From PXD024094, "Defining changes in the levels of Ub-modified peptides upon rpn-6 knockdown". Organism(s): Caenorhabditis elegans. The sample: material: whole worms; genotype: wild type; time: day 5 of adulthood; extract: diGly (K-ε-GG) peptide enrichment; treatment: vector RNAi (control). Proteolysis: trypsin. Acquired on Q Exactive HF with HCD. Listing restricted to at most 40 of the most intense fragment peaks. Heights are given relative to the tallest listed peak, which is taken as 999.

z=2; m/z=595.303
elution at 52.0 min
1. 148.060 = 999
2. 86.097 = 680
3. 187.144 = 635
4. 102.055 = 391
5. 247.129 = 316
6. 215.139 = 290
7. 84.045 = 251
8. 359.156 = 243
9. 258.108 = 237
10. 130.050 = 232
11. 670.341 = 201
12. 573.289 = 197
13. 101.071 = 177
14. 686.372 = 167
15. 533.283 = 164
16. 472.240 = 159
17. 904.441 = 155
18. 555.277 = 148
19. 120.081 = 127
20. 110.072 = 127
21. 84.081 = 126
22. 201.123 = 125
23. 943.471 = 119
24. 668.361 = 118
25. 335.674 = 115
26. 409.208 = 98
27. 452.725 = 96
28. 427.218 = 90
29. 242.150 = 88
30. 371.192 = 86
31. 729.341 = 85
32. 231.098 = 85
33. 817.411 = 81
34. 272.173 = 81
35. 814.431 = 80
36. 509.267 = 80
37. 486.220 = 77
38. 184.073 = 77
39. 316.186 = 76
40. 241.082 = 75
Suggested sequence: TITEQIQEVE (confidence 0.99)
Modified residues: none
Bond coverage: 7 of 9
Peptide ends: one end was not made by the enzyme
Ions assigned:
84.045: imm E-H2O
86.097: imm L/I
101.071: imm Q
102.055: imm E
130.050: y1-H2O
148.060: y1
187.144: a2
215.139: b2
231.098: internal-TE
242.150: internal-QI
247.129: y2
258.108: internal-EQ
316.186: b3
359.156: internal-TEQ
371.192: internal-EQI
427.218: b4-H2O
472.240: internal-ITEQ
486.220: y4-H2O
555.277: b5-H2O
573.289: b5
668.361: b6-H2O
686.372: b6
814.431: b7
943.471: b8